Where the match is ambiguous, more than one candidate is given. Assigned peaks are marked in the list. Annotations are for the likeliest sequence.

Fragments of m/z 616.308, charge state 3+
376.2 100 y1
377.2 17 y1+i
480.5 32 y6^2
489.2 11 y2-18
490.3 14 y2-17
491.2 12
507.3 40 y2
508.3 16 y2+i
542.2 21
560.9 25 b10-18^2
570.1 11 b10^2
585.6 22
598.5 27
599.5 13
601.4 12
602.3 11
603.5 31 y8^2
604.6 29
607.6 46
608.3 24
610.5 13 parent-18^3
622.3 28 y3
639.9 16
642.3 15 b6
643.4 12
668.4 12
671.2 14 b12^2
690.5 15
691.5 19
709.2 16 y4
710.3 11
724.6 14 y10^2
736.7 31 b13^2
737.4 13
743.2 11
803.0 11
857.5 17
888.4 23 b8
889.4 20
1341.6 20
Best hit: NEGVIEFVSYSDMK(+229.16) - 99%
Mods: a TMT 6/10/11-plex tag on K14
Bonds covered: 7 of 13
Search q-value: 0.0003
Protein: Serine/arginine-rich splicing factor 4 (SRSF4, Q08170)
Position in protein: 141-154
Observed mass: 1845.902 Da

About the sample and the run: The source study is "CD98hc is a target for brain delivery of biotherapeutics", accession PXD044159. The biological material was derived from Homo sapiens. Proteins were subjected to digestion with trypsin. Recorded with CID fragmentation (instrument: Orbitrap Fusion). Fragment m/z values are accurate only to about 0.5.